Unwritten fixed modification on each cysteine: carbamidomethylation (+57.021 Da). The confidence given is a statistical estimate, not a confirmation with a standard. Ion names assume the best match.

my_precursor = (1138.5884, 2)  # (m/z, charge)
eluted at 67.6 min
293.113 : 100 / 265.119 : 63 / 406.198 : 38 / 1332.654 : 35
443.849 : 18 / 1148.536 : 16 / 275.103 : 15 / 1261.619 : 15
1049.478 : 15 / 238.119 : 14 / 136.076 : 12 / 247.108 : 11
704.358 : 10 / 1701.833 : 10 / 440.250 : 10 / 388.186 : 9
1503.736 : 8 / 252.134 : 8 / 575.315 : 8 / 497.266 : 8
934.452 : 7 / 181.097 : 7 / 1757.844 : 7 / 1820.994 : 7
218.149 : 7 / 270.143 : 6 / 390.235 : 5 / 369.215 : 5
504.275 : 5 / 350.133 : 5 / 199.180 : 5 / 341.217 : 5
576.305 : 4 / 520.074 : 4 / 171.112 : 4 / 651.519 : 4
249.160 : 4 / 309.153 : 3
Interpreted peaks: 218.149 (y2 +AK), 390.235 (y4 +TA), 504.275 (y5 +N), 575.315 (y6 +A), 704.358 (y7 +E), 934.452 (y9 +TE), 1049.478 (y10 +D), 1148.536 (y11 +V), 1261.619 (y12 +L), 1332.654 (y13 +A), 293.113 (b2 +EY), 406.198 (b3 +L), 576.305 (b5 +IG), 1701.833 (b16), 275.103 (b2-H2O), 388.186 (b3-H2O), 265.119 (a2), 171.112 (IG internal), 252.134 (PTA-H2O internal), 270.143 (PTA internal), 369.215 (IGPT internal), 440.250 (PTAVA internal), 136.076 (immonium Y)
Best candidate: EYLIGPTAVALVDTEEANTAAK
Probability correct: 0.99
Modifications: none
Mass error: +1.7 ppm
Matched intensity: 79%
Protein: Large ribosomal subunit protein uL10 (rplJ, A0A0B7GYU5)
Neutral mass: 2275.162 Da

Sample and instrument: Sample details: material: cell pellet. Digestion of the proteins employed trypsin. For these measurements the instrument was Q Exactive.